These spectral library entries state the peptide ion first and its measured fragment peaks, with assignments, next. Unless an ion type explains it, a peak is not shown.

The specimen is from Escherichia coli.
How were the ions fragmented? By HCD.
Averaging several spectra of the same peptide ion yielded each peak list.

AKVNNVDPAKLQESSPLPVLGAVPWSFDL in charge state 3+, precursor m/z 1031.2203
235.109	7	SF internal
247.131	10	y2
256.146	14	PW-CO internal
263.104	5	FD internal
284.142	31	PW internal
350.137	6	SFD internal
353.162	10	PWS-H2O internal
371.174	19	PWS internal
481.237	4	y4
626.369	11	b6
633.271	32	PWSFD internal
741.394	26	b7
746.354	6	y6-H2O
764.367	100	y6
791.422	4	b15++
863.435	8	y7
896.491	19	b17++
909.497	7	b9
994.552	15	b19++
1037.588	5	b10
1051.090	9	b20++
1104.586	4	y10
1106.623	5	b22-NH3++
1107.110	3	b22-NH3++ M+1
1115.126	20	b22++
1150.653	8	b11
1155.649	7	b23-H2O++
1164.667	25	b23++
1278.712	5	b12
1300.686	4	y12
1581.833	6	b15
1791.985	11	b17
Confidence: firm, 99%

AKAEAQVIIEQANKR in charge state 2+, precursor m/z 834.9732
175.119	32	y1
182.128	4	b2-H2O
183.113	6	b2-NH3
200.139	29	b2
228.134	18	QV internal
253.165	10	b3-H2O
271.176	13	b3
272.124	8	AEA internal
299.171	5	AQV internal
303.213	5	y2
311.171	7	KAE-H2O internal
329.182	5	KAE internal
382.209	8	b4-H2O
400.180	6	AEAQ internal
400.224	18	b4
417.254	9	y3
428.214	14	EAQV internal
471.257	16	b5
488.292	13	y4
582.290	7	b6-NH3
599.315	16	b6
616.352	24	y5
635.368	7	y11++
670.388	6	a7
698.383	25	b7
699.888	9	y12++
735.407	27	y13++
745.394	40	y6
799.458	10	y14++
811.468	16	b8
825.966	8	parent-H2O++
826.464	23	parent-NH3++
858.478	63	y7
924.552	8	b9
954.536	4	y8-NH3
971.562	100	y8
1053.597	7	b10
1070.631	60	y9
1181.662	9	b11
1198.690	47	y10
1252.697	5	b12
1269.727	44	y11
1398.771	20	y12
1469.807	26	y13
Confidence: firm, 99%

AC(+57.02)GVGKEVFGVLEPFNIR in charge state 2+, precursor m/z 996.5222
175.119	24	y1
186.124	25	GK internal
227.102	9	EP internal
232.075	25	b2
288.203	6	y2
289.097	54	b3
317.128	9	C(+57.02)GV internal
357.214	6	KEV internal
360.170	32	a4
388.165	20	b4
417.192	8	a5
445.187	9	b5
573.282	14	b6
629.343	9	y5-NH3
646.367	100	y5
684.312	19	b7-H2O
702.324	40	b7
773.396	8	a8
775.411	33	y6
801.392	34	b8
802.944	13	y14++
880.987	14	y16++
888.495	48	y7
948.462	17	b9
961.004	7	y17++
988.015	15	parent-NH3++
1005.481	6	b10
1044.584	78	y9
1104.551	13	b11
1191.653	96	y10
1217.636	8	b12
1290.722	55	y11
1346.678	16	b13
1419.765	62	y12
1547.859	10	y13
1604.882	37	y14
1760.968	7	y16
Confidence: firm, 99%